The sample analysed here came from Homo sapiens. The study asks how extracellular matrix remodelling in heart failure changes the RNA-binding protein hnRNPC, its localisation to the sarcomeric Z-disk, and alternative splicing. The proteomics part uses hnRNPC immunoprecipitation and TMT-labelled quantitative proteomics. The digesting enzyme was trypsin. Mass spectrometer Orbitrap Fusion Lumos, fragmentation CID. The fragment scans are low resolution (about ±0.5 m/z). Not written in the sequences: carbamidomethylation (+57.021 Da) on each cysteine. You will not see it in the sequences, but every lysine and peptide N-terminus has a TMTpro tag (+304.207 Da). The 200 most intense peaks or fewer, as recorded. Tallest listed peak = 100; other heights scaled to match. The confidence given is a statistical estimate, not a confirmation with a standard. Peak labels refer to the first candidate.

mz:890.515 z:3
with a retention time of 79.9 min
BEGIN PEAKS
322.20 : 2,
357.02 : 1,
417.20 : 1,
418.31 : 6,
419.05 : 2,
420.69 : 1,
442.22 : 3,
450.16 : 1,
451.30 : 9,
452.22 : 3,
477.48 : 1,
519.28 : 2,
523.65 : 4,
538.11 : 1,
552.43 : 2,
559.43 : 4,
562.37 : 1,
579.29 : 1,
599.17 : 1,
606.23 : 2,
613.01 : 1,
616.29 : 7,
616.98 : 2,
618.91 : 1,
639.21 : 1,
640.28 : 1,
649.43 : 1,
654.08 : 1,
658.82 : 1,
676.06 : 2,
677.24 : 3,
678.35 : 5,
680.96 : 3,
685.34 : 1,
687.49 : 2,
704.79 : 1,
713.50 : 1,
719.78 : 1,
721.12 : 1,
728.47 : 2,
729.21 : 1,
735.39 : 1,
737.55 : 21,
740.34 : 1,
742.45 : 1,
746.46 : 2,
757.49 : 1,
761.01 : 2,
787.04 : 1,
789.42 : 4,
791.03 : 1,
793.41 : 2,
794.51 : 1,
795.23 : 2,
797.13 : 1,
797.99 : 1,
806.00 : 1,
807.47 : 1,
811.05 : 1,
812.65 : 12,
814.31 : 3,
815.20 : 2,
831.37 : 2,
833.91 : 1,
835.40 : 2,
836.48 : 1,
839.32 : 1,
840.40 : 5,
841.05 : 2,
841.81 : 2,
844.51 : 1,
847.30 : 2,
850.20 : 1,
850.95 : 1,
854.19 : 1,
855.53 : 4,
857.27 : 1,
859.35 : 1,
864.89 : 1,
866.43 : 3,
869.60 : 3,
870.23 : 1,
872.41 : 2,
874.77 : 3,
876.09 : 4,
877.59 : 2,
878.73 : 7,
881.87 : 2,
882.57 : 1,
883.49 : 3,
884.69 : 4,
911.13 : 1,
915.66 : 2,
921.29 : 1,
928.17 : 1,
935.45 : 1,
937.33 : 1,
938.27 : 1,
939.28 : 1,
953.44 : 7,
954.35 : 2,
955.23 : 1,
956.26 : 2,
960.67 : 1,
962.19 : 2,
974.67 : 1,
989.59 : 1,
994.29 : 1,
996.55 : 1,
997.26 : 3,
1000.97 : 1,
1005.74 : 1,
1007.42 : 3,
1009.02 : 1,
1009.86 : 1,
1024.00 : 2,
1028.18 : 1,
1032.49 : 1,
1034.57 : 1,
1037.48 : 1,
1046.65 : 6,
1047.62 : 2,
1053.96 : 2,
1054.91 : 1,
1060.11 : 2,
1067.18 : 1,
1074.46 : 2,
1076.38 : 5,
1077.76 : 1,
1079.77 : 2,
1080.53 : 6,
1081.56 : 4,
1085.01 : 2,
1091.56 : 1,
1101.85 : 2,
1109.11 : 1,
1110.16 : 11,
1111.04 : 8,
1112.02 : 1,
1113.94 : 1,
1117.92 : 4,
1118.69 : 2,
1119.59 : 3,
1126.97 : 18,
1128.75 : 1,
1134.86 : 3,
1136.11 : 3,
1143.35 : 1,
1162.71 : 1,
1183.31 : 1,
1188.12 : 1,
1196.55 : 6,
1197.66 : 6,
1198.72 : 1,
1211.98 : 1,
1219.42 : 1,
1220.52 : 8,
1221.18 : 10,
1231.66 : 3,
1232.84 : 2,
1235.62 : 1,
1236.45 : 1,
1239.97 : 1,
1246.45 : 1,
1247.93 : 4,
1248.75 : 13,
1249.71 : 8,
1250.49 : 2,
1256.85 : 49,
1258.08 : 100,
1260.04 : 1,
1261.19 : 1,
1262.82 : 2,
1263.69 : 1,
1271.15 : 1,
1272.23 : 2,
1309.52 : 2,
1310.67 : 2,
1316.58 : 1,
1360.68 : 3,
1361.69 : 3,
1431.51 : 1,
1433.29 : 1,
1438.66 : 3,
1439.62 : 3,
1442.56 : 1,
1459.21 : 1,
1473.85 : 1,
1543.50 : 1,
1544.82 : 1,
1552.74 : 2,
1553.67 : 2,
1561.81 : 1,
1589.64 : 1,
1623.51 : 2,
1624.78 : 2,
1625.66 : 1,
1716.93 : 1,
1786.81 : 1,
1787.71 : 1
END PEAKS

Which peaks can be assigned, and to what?
y1 +K 451.30, y2 +K 883.49, y2 2+ 442.22, y3 +Y 1046.65, y4 2+ +A 559.43, y5 +N 1231.66, y5 2+ 616.29, y6 +E 1360.68, y6 2+ 680.96, y7 2+ +I 737.55, y11 2+ 997.26, y14 2+ +TSA 1126.97, b1 +I 418.31, b4 +TSA 677.24, b5 +Y 840.40, b6 +L 953.44, b8 +QD 1196.55, b10 +IE 1438.66, b12 2+ +NA 812.65, b14 2+ +YK 1110.16, y1 isotope 452.22, b6 isotope 954.35, y3 isotope 1047.62, y5 isotope 1232.84, y6 isotope 1361.69, b10 isotope 1439.62

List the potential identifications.
ITSAYLQDIENAYKK, 99%

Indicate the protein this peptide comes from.
NADH dehydrogenase [ubiquinone] 1 alpha subcomplex subunit 10, mitochondrial (NDUFA10, O95299), residues 229 to 243.

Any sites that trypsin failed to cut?
Number missed: 1, directly after K14.